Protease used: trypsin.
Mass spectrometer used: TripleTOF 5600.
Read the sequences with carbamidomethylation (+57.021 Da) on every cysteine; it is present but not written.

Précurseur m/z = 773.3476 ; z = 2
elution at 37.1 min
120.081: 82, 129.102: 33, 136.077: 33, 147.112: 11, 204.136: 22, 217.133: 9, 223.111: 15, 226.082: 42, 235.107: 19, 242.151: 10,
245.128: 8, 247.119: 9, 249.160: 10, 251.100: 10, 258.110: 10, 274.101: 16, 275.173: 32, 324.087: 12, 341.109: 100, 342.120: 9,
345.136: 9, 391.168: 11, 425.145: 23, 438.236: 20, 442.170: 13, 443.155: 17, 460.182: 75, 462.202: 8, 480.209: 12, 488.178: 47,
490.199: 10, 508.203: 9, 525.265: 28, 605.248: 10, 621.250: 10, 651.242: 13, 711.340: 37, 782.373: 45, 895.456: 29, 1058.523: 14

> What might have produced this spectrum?
  (pyro)-QNDFYIAGESYAGK | secure, 99%

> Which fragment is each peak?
{"y1": 147.112, "y2": 204.136, "y3": 275.173, "y4": 438.236, "y5": 525.265, "y7": 711.340, "y8": 782.373, "y9": 895.456, "y10": 1058.523, "b2": 226.082, "b3": 341.109, "b4": 488.178, "b5": 651.242, "y1-H2O": 129.102, "b3-NH3": 324.087, "a4": 460.182, "int(YA)": 235.107, "int(IAG)": 242.151, "int(AGE)": 258.110, "Imm-F": 120.081, "Imm-Y": 136.077}

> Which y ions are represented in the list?
y1, y2, y3, y4, y5, y7, y8, y9 and y10.

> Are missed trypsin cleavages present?
None were missed.

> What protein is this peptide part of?
Carboxypeptidase (CPVL, G1TBX4), residues 197 to 210.

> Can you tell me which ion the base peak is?
Ion b3 is the peak at m/z 341.109: the first 3 residues (QND), charge 1+.